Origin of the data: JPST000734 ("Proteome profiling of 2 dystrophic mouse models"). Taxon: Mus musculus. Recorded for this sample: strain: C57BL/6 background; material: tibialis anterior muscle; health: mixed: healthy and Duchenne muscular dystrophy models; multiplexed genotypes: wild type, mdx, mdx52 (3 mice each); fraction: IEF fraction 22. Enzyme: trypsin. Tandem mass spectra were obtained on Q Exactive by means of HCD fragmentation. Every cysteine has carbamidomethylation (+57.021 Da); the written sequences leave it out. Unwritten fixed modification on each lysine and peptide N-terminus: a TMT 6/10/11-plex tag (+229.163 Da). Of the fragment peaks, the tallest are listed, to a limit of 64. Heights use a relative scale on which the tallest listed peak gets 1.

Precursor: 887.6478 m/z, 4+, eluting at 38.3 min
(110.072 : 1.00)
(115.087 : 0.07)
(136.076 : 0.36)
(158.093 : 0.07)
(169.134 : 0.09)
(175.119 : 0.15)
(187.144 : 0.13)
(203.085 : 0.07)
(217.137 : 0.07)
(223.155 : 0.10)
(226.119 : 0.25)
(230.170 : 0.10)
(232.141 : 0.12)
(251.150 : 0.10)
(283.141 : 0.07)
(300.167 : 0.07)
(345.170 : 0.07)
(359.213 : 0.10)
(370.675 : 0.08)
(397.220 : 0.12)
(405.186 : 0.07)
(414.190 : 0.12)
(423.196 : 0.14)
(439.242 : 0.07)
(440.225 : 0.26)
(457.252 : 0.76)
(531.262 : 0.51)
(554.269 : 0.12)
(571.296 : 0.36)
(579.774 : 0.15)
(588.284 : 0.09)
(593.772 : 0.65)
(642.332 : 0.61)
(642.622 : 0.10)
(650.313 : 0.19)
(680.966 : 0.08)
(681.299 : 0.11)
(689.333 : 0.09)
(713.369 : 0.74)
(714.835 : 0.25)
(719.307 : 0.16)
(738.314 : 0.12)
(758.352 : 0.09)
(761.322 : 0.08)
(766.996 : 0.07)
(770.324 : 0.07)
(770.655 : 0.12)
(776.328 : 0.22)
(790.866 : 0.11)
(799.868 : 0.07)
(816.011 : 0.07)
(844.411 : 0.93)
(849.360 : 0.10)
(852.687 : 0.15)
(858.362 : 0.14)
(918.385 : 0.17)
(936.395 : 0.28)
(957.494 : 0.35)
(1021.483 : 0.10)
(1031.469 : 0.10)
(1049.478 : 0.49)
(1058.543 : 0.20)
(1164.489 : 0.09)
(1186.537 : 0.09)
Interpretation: EGDGTCSLHIESTHGDDDGNYTIMAANPQGR - 0.99
Formula: C141[13C]4H224N43[15N]O56S2
Explained intensity: 84%
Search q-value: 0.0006
From protein: Myopalladin (Mypn, Q5DTJ9)
Residues: 993-1023
Fragment matches:
110.072  immonium H
136.076  immonium Y
158.093  y1-17
175.119  y1
203.085  int. MA
223.155  int. LH-28
226.119  int. PQ
230.170  intact tag
232.141  y2
251.150  int. LH
283.141  int. ANP
359.213  b1
439.242  y4-18
440.225  y4-17
457.252  y4
531.262  b3
554.269  y5-17
571.296  y5
588.284  b4
593.772  b9^2+
642.332  y6
642.622  b16^3+
650.313  b10^2+
680.966  b17^3+
681.299  b17^3+ isotope
689.333  b5
713.369  y7
714.835  b11^2+
719.307  b18^3+
738.314  b19^3+
758.352  b12^2+
776.328  b20^3+
799.868  b13-18^2+
844.411  y8
849.360  b6
918.385  b7-18
936.395  b7
957.494  y9
1021.483  a8
1031.469  b8-18
1049.478  b8
1058.543  y10
1186.537  b9